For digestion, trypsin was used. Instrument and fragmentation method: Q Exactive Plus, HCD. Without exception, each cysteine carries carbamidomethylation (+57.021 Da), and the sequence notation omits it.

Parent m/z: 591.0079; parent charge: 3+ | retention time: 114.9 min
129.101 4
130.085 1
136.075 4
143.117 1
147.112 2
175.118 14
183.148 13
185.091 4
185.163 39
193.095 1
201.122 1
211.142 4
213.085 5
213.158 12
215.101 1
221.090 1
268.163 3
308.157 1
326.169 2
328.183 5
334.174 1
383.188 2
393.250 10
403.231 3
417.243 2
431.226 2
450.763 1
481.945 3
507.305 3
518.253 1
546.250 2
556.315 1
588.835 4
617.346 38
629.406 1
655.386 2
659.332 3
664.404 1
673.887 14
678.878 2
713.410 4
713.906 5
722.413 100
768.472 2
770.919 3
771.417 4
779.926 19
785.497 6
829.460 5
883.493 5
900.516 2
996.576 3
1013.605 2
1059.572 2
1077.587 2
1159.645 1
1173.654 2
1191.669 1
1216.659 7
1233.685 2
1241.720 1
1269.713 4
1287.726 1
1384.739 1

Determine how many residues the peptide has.
It has 15 residues.

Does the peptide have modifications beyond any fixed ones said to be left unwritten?
The answer is no.

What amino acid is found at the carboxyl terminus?
R (arginine).

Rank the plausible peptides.
IVDPIGYIDIVRLER, probability 99%

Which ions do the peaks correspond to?
175.118: y1 +R | 417.243: y3 +LE | 785.497: y6 +IVR | 393.250: y6 2+ | 900.516: y7 +D | 450.763: y7 2+ | 1013.605: y8 +I | 507.305: y8 2+ | 588.835: y9 2+ +Y | 1233.685: y10 +G | 617.346: y10 2+ | 673.887: y11 2+ +I | 722.413: y12 2+ +P | 481.945: y12 3+ | 779.926: y13 2+ +D | 829.460: y14 2+ +V | 213.158: b2 +IV | 328.183: b3 +D | 556.315: y4-NH3 | 655.386: y5-NH3 | 768.472: y6-NH3 | 883.493: y7-NH3 | 996.576: y8-NH3 | 1159.645: y9-NH3 | 1216.659: y10-NH3 | 713.410: y12-H2O 2+ | 713.906: y12-NH3 2+ | 770.919: y13-H2O 2+ | 771.417: y13-NH3 2+ | 185.163: a2 | 183.148: internal PI-CO | 185.091: internal DP-CO | 193.095: internal GY-CO | 211.142: internal PI | 213.085: internal DP | 215.101: internal VD | 221.090: internal GY | 268.163: internal PIG | 326.169: internal DPI | 334.174: internal IGY | 383.188: internal DPIG | 431.226: internal PIGY | 659.332: internal PIGYID | 136.075: immonium Y